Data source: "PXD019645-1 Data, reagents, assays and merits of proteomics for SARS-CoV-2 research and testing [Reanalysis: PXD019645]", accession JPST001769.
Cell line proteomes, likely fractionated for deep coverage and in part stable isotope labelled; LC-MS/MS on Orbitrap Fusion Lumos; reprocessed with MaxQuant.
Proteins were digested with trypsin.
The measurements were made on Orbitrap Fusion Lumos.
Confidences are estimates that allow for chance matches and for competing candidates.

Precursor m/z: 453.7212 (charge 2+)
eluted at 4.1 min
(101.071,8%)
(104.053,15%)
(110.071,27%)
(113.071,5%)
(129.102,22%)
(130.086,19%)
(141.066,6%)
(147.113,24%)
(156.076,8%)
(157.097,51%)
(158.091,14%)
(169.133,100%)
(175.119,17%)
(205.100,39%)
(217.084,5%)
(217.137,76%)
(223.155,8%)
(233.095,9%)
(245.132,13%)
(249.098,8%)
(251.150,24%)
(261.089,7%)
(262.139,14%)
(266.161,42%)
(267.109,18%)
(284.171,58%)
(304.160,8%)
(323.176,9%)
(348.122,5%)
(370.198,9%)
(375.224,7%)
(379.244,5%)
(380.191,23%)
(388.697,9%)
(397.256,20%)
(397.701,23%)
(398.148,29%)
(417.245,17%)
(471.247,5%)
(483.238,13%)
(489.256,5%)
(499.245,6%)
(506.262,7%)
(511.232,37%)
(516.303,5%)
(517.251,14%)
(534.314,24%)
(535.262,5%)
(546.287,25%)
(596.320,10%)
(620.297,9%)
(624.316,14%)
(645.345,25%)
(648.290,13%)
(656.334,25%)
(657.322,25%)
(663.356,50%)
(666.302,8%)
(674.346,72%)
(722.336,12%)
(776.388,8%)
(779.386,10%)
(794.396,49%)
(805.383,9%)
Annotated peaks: y1 +R (175.119), y2 +E (304.160), y3 +I (417.245), y4 +E (546.287), y5 +Q (674.346), y6 +M (805.383), b2 +TM (233.095), y1-NH3 (158.091), y5-H2O (656.334), y5-NH3 (657.322), a2 (205.100), Imm-Q (101.071), Imm-M (104.053)
ID: TMQEIER
Reliability: very strong
Mods: none
Formula: C36H63N11O14S
Intensity explained: 22%
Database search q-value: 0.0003
Order taken from the database: none